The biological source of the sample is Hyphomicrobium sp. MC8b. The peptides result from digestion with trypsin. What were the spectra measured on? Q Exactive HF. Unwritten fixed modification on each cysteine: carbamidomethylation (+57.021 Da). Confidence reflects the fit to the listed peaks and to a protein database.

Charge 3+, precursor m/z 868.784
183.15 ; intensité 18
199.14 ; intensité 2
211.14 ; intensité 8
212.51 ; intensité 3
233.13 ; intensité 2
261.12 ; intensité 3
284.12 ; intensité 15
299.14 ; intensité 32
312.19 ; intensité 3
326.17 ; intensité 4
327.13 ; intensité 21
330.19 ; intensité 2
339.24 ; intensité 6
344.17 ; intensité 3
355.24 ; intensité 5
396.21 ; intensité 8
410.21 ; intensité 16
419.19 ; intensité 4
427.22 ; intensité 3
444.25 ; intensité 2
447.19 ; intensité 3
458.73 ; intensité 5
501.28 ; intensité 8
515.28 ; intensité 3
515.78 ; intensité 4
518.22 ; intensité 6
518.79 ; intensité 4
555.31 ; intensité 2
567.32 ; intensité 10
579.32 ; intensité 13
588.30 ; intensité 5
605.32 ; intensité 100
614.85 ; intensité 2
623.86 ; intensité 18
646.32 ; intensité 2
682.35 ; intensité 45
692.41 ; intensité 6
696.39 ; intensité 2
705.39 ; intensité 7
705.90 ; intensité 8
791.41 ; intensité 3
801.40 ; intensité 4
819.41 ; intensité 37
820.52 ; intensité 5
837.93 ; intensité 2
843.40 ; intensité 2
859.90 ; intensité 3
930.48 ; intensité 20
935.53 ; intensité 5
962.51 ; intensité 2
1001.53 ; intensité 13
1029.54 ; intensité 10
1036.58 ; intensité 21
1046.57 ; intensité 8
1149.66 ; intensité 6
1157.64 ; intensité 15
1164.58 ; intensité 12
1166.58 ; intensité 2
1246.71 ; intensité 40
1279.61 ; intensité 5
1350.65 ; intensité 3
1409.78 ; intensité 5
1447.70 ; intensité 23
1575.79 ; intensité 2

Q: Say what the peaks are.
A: 605.32 -> y4+ | 930.48 -> y7+ | 1164.58 -> y9+ | 1279.61 -> y10+ | 1350.65 -> y11+ | 1447.70 -> y12+ | 1575.79 -> y13+ | 199.14 -> b2+ | 355.24 -> b3+ | 567.32 -> b5+ | 682.35 -> b6+ | 819.41 -> b7+ | 410.21 -> b7++ | 458.73 -> b8++ | 1029.54 -> b9+ | 515.28 -> b9++ | 1157.64 -> b10+ | 579.32 -> b10++ | 837.93 -> b15++ | 344.17 -> y2-NH3+ | 588.30 -> y4-NH3+ | 801.40 -> b7-H2O+ | 791.41 -> a7+ | 183.15 -> int PL-CO | 211.14 -> int PL | 284.12 -> int PAD | 326.17 -> int PLD | 339.24 -> int PLK | 447.19 -> int PADY | 518.22 -> int PADYA | 515.78 -> b9++ 13C

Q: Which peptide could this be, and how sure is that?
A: VVRPDDHPLKPADYAPLDPFWR - 99%

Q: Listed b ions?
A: b2, b3, b5, b6, b7, b8, b9, b10 and b15.

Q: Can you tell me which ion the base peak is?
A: The peak at m/z 605.32 belongs to y4+, i.e. the last 4 residues (PFWR), charge 1+.

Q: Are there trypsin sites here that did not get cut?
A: Zero missed sites.